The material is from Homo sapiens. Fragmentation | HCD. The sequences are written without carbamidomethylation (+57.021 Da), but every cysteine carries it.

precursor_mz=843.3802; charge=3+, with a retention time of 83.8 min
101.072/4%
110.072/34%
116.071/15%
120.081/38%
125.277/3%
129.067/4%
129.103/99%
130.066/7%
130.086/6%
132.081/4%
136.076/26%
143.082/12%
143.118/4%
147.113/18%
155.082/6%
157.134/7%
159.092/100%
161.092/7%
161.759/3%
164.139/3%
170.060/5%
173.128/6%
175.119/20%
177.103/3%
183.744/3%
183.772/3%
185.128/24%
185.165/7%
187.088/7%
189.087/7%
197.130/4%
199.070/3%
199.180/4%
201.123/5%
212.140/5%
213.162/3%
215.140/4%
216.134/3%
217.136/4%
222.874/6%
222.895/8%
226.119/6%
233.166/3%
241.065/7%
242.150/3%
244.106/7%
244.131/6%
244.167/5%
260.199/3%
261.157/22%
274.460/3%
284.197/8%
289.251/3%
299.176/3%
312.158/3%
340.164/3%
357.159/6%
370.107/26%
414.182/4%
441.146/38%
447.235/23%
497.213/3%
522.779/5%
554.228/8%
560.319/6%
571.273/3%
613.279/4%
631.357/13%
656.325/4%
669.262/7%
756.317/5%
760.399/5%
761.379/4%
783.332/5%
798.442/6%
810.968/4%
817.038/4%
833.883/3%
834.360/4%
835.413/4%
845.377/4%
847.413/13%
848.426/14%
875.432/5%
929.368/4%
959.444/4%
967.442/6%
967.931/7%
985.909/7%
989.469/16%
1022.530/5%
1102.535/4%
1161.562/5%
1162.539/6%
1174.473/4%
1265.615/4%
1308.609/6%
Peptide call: STWGYPFHDGDYLNDEALWNK
Estimated confidence: 0.99
Chemical formula: C117H154N28O36; Calculated monoisotopic mass: 2527.1081 Da; Error: +4.2 ppm; Bond coverage: 12 of 20; Source protein: Transmembrane 4 L6 family member 4 (TM4SF4, P48230); Precursor neutral mass: 2527.119 Da
Labelled peaks:
ion	m/z
Imm-H	110.072
Imm-F	120.081
y(1)-H2O	129.103
y(1)-NH3	130.086
Imm-Y	136.076
y(1)	147.113
Imm-W	159.092
a(2)	161.092
b(2)	189.087
y(2)-NH3	244.131
y(2)	261.157
b(3)-H2O	357.159
b(4)-H2O	414.182
y(3)	447.235
int PFHD	497.213
y(4)	560.319
y(5)	631.357
int PFHDGD	669.262
y(6)	760.399
y(14) 2+	845.377
y(7)	875.432
y(16) 2+	967.442
y(8)	989.469
y(10)	1265.615